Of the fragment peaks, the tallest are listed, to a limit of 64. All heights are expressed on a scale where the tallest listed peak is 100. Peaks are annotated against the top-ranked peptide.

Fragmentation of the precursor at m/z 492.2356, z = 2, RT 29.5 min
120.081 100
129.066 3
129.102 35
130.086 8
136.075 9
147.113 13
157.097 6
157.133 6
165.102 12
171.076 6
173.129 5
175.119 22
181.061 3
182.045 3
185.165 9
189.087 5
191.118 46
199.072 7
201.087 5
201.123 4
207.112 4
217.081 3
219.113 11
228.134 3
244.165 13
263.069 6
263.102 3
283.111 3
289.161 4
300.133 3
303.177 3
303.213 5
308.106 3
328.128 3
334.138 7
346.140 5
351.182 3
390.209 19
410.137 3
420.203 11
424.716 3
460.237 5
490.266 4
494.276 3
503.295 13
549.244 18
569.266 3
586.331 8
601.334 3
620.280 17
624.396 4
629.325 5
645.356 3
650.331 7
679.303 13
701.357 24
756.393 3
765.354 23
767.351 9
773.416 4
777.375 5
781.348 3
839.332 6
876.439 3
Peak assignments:
  175.119 y1
  303.177 y2
  390.209 y3
  503.295 y4
  650.331 y5
  765.354 y6
  219.113 b2
  334.138 b3
  586.331 y5-CH4SO
  701.357 y6-CH4SO
  191.118 a2
  460.237 precursor-CH4SO²⁺
  173.129 internal IS-CO
  201.123 internal IS
  263.069 internal DM(ox)
  263.102 internal FD
  410.137 internal FDM(ox)
  120.081 imm. F
Peptide candidates:
  AFDM(ox)ISQR (prob. 99%)
Precursor error: +2.5 ppm
Bond coverage: 6 of 7
Source protein: PDZ domain-containing protein GIPC1 (GIPC1, O14908)
Measured neutral mass: 982.457 Da
Order taken from the database: A1-F2
Looks chimeric with: ESFAEMNR, charge 2, m/z 492.22; its peaks: b2 217.081, y2 289.161, y3 420.203, y4 549.244, y5 620.280, y6 767.351

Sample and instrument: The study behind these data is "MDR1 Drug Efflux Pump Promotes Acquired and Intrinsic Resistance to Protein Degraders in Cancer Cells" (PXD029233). Sample origin: Homo sapiens. Experimental condition: strain: SUM159; material: cancer cells; resistance: MZ1-resistant; extract: total proteome. Digestion: trypsin. The method of fragmentation was HCD.